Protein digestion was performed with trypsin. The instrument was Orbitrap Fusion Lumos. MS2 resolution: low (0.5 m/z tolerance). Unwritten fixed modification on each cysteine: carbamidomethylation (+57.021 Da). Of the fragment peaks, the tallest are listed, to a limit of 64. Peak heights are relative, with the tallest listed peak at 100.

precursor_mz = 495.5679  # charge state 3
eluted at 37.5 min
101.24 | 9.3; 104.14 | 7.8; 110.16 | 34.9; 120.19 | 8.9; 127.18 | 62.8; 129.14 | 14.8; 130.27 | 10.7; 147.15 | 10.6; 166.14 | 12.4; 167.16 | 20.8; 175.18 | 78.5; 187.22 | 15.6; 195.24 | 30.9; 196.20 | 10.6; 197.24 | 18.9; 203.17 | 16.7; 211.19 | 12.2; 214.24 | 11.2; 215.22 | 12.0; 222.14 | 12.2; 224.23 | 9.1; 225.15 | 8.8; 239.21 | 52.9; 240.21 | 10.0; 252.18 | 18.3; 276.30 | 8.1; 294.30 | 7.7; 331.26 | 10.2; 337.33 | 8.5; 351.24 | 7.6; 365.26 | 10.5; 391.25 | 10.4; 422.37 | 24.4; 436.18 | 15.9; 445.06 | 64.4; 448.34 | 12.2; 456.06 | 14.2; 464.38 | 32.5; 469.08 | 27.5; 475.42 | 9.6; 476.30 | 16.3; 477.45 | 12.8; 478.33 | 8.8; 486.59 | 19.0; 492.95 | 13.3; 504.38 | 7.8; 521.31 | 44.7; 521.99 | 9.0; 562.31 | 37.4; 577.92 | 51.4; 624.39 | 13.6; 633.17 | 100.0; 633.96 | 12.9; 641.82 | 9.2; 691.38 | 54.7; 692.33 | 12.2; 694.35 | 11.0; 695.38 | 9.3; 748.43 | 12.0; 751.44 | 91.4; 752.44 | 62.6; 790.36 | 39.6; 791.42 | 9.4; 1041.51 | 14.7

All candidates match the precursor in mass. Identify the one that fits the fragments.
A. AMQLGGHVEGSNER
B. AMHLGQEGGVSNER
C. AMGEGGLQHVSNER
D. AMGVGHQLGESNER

Option: A; peptide: AMQLGGHVEGSNER. The b and y ion matches total 13 for A, 4 for B, 3 for C and 5 for D.

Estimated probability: 0.99
Annotated peaks:
175.18  y1+
691.38  y6+
577.92  y11++
521.31  y10++
790.36  y7+
562.31  y5+
110.16  immonium H
464.38  y8++
203.17  b2+
1041.51  y10+
492.95  y9++
692.33  y6+ isotope
331.26  b3+
791.42  y7+ isotope
641.82  y12++
104.14  immonium M